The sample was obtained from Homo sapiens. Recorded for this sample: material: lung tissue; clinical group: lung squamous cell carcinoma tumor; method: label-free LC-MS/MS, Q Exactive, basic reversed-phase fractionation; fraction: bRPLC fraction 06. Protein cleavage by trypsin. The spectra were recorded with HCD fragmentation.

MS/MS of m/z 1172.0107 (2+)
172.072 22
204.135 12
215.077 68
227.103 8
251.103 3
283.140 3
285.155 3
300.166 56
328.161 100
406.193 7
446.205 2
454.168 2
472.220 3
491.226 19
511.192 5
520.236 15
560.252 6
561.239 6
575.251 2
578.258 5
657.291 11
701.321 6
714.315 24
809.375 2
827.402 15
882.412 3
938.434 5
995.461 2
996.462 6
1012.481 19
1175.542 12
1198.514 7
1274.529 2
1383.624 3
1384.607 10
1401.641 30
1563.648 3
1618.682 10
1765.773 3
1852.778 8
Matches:
1. (+43.01)-GNLYSFGC(+57.02)PEYGQLGHNSDGK: 99%
Modified residues: carbamylation on the N-terminus and carbamidomethylation on C8; Precursor error: +2.0 ppm; From protein: Protein RCC2 (RCC2, Q9P258); Protein's organism: Homo sapiens
Matched peaks: 328.16 -> b3 | 215.08 -> b2 | 300.17 -> a3 | 1401.64 -> y13 | 714.32 -> y7 | 491.23 -> b4 | 1012.48 -> y10 | 827.40 -> y8 | 520.24 -> y5 | 1175.54 -> y11 | 204.14 -> y2 | 657.29 -> y6 | 1618.68 -> y15 | 1384.61 -> y13-NH3 | 1852.78 -> y17 | 227.10 -> int. PE | 406.19 -> y4 | 560.25 -> b5-H2O | 701.32 -> y13 2+ | 938.43 -> y9-NH3 | 578.26 -> b5 | 1765.77 -> y16 | 251.10 -> int. YS | 1383.62 -> y13-H2O | 454.17 -> int. HNSD | 995.46 -> y10-NH3